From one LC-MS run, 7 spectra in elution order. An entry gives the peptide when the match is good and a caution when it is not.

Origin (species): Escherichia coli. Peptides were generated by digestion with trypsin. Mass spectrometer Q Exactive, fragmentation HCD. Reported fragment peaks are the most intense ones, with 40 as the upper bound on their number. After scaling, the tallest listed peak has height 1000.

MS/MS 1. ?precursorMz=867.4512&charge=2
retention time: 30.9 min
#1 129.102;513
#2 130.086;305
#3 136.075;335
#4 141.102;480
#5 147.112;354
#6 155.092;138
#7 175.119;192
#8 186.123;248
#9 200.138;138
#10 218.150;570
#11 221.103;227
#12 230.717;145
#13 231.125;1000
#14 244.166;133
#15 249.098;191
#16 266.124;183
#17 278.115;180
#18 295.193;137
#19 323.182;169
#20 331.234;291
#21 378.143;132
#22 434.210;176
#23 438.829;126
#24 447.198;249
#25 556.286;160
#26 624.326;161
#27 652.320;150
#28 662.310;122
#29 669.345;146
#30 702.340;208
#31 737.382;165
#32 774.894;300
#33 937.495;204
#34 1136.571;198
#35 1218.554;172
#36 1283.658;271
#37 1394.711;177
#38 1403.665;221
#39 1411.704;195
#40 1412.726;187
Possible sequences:
#1 [+57.0215]-KHQFAQSLNYEIAK, 0.65
#2 K[+57.0215]HQFAQSLNYEIAK, 0.10
#3 other, 0.25
The fragments leave the site open.
Assigned peaks (best match):
#1 129.102;513 y1-H2O
#2 130.086;305 y1-NH3
#3 136.075;335 imm. Y
#4 141.102;480 none
#5 147.112;354 y1
#6 155.092;138 none
#7 175.119;192 none
#8 186.123;248 b1
#9 200.138;138 y2-H2O
#10 218.150;570 y2
#11 221.103;227 none
#12 230.717;145 none
#13 231.125;1000 none
#14 244.166;133 none
#15 249.098;191 none
#16 266.124;183 internal-HQ
#17 278.115;180 internal-NY
#18 295.193;137 none
#19 323.182;169 b2
#20 331.234;291 y3
#21 378.143;132 none
#22 434.210;176 b3-NH3
#23 438.829;126 none
#24 447.198;249 none
#25 556.286;160 b9++
#26 624.326;161 none
#27 652.320;150 b5-NH3
#28 662.310;122 none
#29 669.345;146 b5
#30 702.340;208 b11++
#31 737.382;165 y6
#32 774.894;300 y13++
#33 937.495;204 y8
#34 1136.571;198 none
#35 1218.554;172 none
#36 1283.658;271 y11
#37 1394.711;177 none
#38 1403.665;221 b11
#39 1411.704;195 none
#40 1412.726;187 none

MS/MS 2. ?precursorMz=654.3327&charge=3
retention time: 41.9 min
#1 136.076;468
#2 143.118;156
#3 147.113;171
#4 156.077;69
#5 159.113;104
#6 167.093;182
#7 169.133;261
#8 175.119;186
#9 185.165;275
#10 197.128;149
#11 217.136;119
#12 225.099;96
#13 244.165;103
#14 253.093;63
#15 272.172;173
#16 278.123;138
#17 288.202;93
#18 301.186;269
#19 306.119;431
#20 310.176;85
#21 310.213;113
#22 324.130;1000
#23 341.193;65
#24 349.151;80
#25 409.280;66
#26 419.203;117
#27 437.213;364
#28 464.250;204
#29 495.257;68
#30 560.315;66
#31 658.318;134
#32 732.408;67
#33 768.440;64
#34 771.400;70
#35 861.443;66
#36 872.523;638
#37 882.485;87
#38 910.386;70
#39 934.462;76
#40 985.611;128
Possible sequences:
#1 VIKN[+0.9840]HFASEYIYNAYK, 0.80
#2 other, 0.20
Assigned peaks:
#1 136.076;468 imm. Y
#2 143.118;156 none
#3 147.113;171 y1
#4 156.077;69 none
#5 159.113;104 none
#6 167.093;182 none
#7 169.133;261 none
#8 175.119;186 none
#9 185.165;275 a2
#10 197.128;149 none
#11 217.136;119 none
#12 225.099;96 none
#13 244.165;103 none
#14 253.093;63 none
#15 272.172;173 none
#16 278.123;138 none
#17 288.202;93 none
#18 301.186;269 none
#19 306.119;431 none
#20 310.176;85 y2
#21 310.213;113 none
#22 324.130;1000 none
#23 341.193;65 none
#24 349.151;80 none
#25 409.280;66 none
#26 419.203;117 none
#27 437.213;364 none
#28 464.250;204 none
#29 495.257;68 y4
#30 560.315;66 none
#31 658.318;134 y5
#32 732.408;67 none
#33 768.440;64 none
#34 771.400;70 y6
#35 861.443;66 none
#36 872.523;638 none
#37 882.485;87 none
#38 910.386;70 none
#39 934.462;76 y7
#40 985.611;128 none

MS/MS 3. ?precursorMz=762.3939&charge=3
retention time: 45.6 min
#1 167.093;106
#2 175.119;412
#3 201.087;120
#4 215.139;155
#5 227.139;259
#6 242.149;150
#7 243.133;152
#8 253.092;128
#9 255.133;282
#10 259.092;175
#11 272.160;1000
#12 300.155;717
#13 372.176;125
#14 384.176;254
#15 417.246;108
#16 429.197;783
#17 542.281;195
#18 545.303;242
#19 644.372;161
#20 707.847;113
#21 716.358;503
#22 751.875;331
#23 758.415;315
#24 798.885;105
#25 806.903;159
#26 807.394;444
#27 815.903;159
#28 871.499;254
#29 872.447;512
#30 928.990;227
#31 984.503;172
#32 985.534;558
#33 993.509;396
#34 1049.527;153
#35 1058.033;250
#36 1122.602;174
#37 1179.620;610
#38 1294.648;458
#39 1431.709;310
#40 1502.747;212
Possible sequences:
#1 [+57.0215]-LEEIIQAHDGHNLNVQLER, 0.70
#2 other, 0.30
Assigned peaks:
#1 167.093;106 none
#2 175.119;412 y1
#3 201.087;120 none
#4 215.139;155 internal-EI-CO
#5 227.139;259 none
#6 242.149;150 internal-IQ
#7 243.133;152 internal-EI
#8 253.092;128 internal-HD
#9 255.133;282 none
#10 259.092;175 internal-EE
#11 272.160;1000 a2
#12 300.155;717 b2
#13 372.176;125 internal-EEI
#14 384.176;254 none
#15 417.246;108 y3
#16 429.197;783 b3
#17 542.281;195 b4
#18 545.303;242 y4
#19 644.372;161 y5
#20 707.847;113 none
#21 716.358;503 y12++
#22 751.875;331 y13++
#23 758.415;315 y6
#24 798.885;105 none
#25 806.903;159 y14-H2O++
#26 807.394;444 y14-NH3++
#27 815.903;159 y14++
#28 871.499;254 y7
#29 872.447;512 y15++
#30 928.990;227 y16++
#31 984.503;172 y17-H2O++
#32 985.534;558 y8
#33 993.509;396 y17++
#34 1049.527;153 y18-NH3++
#35 1058.033;250 y18++
#36 1122.602;174 y9
#37 1179.620;610 y10
#38 1294.648;458 y11
#39 1431.709;310 y12
#40 1502.747;212 y13

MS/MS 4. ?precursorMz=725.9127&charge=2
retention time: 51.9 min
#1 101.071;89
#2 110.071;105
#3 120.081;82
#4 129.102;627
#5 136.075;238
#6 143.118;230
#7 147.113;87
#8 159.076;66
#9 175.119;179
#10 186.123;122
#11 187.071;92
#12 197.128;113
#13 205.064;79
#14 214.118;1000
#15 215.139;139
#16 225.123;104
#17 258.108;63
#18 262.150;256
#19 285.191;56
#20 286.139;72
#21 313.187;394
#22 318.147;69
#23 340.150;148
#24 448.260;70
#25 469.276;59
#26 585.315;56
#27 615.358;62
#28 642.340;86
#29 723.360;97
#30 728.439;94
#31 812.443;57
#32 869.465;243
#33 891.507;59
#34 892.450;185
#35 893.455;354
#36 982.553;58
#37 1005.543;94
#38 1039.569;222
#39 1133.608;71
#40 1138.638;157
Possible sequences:
#1 [+57.0215]-VGVVGIGGLGHMGIK, 0.70
#2 other, 0.30
Assigned peaks:
#1 101.071;89 none
#2 110.071;105 imm. H
#3 120.081;82 none
#4 129.102;627 a1
#5 136.075;238 none
#6 143.118;230 none
#7 147.113;87 y1
#8 159.076;66 none
#9 175.119;179 none
#10 186.123;122 a2
#11 187.071;92 none
#12 197.128;113 none
#13 205.064;79 none
#14 214.118;1000 b2
#15 215.139;139 none
#16 225.123;104 none
#17 258.108;63 none
#18 262.150;256 none
#19 285.191;56 a3
#20 286.139;72 none
#21 313.187;394 b3
#22 318.147;69 none
#23 340.150;148 none
#24 448.260;70 y4
#25 469.276;59 b5
#26 585.315;56 y5
#27 615.358;62 none
#28 642.340;86 y6
#29 723.360;97 none
#30 728.439;94 none
#31 812.443;57 y8
#32 869.465;243 y9
#33 891.507;59 none
#34 892.450;185 none
#35 893.455;354 none
#36 982.553;58 y10
#37 1005.543;94 none
#38 1039.569;222 y11
#39 1133.608;71 none
#40 1138.638;157 y12

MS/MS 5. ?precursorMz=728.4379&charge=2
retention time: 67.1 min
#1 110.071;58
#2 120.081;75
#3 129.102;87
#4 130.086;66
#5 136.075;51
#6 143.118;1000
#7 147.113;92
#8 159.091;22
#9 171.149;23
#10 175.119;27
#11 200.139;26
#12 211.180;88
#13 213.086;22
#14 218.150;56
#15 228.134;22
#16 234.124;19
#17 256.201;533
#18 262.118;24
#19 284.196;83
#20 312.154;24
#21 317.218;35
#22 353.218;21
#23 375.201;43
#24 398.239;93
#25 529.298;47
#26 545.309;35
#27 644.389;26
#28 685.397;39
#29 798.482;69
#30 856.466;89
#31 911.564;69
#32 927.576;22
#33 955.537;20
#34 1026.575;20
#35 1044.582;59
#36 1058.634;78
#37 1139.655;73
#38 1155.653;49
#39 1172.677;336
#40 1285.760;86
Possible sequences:
#1 [+57.0215]-LINFLLRPDVAK, 0.85
#2 other, 0.15
PTMs: carbamidomethylation on the N-terminus
Precursor error: +0.2 ppm
Assigned peaks:
#1 110.071;58 none
#2 120.081;75 imm. F
#3 129.102;87 y1-H2O
#4 130.086;66 y1-NH3
#5 136.075;51 none
#6 143.118;1000 a1
#7 147.113;92 y1
#8 159.091;22 none
#9 171.149;23 none
#10 175.119;27 none
#11 200.139;26 y2-H2O
#12 211.180;88 none
#13 213.086;22 internal-PD
#14 218.150;56 y2
#15 228.134;22 internal-IN
#16 234.124;19 internal-NF-CO
#17 256.201;533 a2
#18 262.118;24 internal-NF
#19 284.196;83 b2
#20 312.154;24 internal-PDV
#21 317.218;35 y3
#22 353.218;21 none
#23 375.201;43 internal-INF
#24 398.239;93 b3
#25 529.298;47 y5
#26 545.309;35 b4
#27 644.389;26 none
#28 685.397;39 y6
#29 798.482;69 y7
#30 856.466;89 none
#31 911.564;69 y8
#32 927.576;22 b7
#33 955.537;20 none
#34 1026.575;20 none
#35 1044.582;59 none
#36 1058.634;78 y9
#37 1139.655;73 b9
#38 1155.653;49 y10-NH3
#39 1172.677;336 y10
#40 1285.760;86 y11

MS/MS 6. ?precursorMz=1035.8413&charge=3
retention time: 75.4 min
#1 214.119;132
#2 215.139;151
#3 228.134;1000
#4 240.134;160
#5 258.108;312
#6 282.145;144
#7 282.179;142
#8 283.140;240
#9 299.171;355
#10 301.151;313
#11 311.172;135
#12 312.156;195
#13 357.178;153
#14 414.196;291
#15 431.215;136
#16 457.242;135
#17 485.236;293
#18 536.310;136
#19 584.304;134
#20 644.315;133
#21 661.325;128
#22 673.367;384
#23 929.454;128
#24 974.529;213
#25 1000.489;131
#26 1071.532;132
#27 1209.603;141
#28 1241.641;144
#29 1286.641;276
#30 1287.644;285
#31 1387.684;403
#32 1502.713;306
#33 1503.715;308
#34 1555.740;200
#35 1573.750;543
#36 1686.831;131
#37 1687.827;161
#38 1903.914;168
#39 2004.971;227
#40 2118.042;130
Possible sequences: unassigned

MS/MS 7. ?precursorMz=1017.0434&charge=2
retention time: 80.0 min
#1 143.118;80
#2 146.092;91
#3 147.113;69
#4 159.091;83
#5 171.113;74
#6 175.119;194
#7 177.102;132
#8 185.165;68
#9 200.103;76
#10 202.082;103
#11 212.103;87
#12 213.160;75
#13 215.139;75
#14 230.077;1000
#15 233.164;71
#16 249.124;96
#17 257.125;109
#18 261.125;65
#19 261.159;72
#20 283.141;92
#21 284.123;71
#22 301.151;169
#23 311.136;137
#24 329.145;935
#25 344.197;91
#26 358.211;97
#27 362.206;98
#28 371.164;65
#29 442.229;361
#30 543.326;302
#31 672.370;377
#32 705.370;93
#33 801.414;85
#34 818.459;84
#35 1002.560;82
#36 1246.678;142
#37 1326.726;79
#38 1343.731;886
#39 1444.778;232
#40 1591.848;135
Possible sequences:
#1 [+57.0215]-DGVLFTPPFTSSALPGITR, 0.65
#2 D[+57.0215]GVLFTPPFTSSALPGITR, 0.05
#3 other, 0.30
The fragments leave the site open.
Assigned peaks (best match):
#1 143.118;80 internal-GI-CO
#2 146.092;91 none
#3 147.113;69 none
#4 159.091;83 none
#5 171.113;74 internal-GI
#6 175.119;194 y1
#7 177.102;132 none
#8 185.165;68 internal-VL-CO
#9 200.103;76 none
#10 202.082;103 a2
#11 212.103;87 none
#12 213.160;75 internal-VL
#13 215.139;75 internal-IT
#14 230.077;1000 b2
#15 233.164;71 internal-LF-CO
#16 249.124;96 internal-FT
#17 257.125;109 none
#18 261.125;65 none
#19 261.159;72 internal-LF
#20 283.141;92 none
#21 284.123;71 none
#22 301.151;169 a3
#23 311.136;137 b3-H2O
#24 329.145;935 b3
#25 344.197;91 internal-LFT-H2O
#26 358.211;97 none
#27 362.206;98 internal-LFT
#28 371.164;65 none
#29 442.229;361 b4
#30 543.326;302 y5
#31 672.370;377 y13++
#32 705.370;93 none
#33 801.414;85 none
#34 818.459;84 none
#35 1002.560;82 y10
#36 1246.678;142 y12
#37 1326.726;79 none
#38 1343.731;886 y13
#39 1444.778;232 y14
#40 1591.848;135 y15